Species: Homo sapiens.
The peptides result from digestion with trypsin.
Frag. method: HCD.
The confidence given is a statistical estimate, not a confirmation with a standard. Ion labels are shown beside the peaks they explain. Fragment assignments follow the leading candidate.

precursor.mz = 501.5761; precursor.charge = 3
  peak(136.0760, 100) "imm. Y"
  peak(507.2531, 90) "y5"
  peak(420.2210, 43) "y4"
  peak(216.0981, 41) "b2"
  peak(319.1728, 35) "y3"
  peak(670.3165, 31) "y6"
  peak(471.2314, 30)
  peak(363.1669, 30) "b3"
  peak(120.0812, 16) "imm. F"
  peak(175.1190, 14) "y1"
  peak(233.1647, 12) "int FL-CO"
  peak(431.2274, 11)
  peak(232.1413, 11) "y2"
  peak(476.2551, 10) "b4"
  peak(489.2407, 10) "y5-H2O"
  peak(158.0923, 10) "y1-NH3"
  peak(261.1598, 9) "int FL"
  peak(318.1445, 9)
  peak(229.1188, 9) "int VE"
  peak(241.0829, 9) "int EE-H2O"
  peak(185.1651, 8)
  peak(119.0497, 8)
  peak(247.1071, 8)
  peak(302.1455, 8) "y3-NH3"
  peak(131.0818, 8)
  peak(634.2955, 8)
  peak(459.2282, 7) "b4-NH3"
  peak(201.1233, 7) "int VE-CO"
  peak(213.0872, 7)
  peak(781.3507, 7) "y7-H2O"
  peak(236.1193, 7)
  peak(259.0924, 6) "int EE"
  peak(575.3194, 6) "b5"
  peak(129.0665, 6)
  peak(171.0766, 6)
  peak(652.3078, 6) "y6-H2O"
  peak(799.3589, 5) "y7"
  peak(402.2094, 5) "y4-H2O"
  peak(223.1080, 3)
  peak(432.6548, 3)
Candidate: TNFLVEEYSTSGR
Conf.: 99%
Modifications: none
Monoisotopic mass: 1501.7049 Da
Mass error: +1.1 ppm
Matched intensity: 82%
Protein match: Sestrin-3 (SESN3, P58005)
Location: 59-71
Species: Homo sapiens
Order not fixed by the main ion series: T1-N2